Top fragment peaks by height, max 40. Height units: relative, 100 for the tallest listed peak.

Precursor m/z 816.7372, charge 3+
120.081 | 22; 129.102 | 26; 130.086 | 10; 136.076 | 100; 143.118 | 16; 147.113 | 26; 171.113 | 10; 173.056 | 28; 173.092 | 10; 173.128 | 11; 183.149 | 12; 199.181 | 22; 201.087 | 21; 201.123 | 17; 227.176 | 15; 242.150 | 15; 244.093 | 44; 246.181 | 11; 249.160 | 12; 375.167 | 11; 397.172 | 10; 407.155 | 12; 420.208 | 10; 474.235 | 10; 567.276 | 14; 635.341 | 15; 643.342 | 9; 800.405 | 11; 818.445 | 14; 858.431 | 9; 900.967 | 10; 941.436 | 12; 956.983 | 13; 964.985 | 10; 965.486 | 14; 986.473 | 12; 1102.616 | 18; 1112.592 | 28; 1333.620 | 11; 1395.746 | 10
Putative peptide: DGAYIESLGYYNPLKEPYEVK
How sure: 0.90
Mods: none
Share of listed intensity explained: 56%
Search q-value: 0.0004
Protein match: Small ribosomal subunit protein bS16 (rpsP, H9UBZ0)
Protein's organism: Fervidobacterium pennivorans
Measured neutral mass: 2447.190 Da
Stretches of unproven order: D1-G2, E6-L8, G9-N12, P13-E16, P17-E19
Annotated peaks: 136.08 -> Imm-Y; 244.09 -> b3; 173.06 -> b2; 147.11 -> y1; 129.10 -> y1-H2O; 1102.62 -> y9; 201.12 -> int(SL); 143.12 -> int(LG-CO); 635.34 -> y5; 965.49 -> y16++ isotope; 407.16 -> b4; 800.41 -> y13++; 246.18 -> y2; 173.13 -> int(SL-CO); 375.17 -> int(YNP); 130.09 -> y1-NH3; 964.99 -> y16++; 171.11 -> int(LG)

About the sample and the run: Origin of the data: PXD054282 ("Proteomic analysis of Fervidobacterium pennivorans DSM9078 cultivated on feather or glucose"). Organism(s): Fervidobacterium pennivorans DSM 9078. Conditions of this sample: strain: DSM 9078; genome: CP003260. The proteins underwent trypsin digestion. Data were collected on Orbitrap Exploris 480.